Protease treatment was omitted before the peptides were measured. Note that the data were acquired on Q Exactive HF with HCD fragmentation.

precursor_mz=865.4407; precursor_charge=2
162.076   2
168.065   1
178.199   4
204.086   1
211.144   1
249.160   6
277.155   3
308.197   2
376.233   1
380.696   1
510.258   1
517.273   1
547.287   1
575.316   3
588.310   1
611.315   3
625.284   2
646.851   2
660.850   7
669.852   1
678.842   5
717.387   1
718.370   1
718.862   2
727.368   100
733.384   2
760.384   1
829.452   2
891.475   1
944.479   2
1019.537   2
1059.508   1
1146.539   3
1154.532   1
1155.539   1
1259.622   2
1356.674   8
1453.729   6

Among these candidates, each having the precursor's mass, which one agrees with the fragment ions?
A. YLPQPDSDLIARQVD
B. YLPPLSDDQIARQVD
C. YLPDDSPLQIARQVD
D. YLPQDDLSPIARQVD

Candidate B: YLPPLSDDQIARQVD. Matched fragment ions of the b and y series: 7 for A, 12 for B, 8 for C and 7 for D.

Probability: 0.99
Annotation: 211.144 (int LP), 249.160 (a2), 277.155 (b2), 308.197 (int LPP), 510.258 (int PPLSD), 517.273 (y4), 588.310 (y5), 625.284 (int PPLSDD), 678.842 (y12^2), 727.368 (y13^2), 829.452 (y7), 944.479 (y8), 1059.508 (y9), 1146.539 (y10), 1259.622 (y11), 1356.674 (y12), 1453.729 (y13)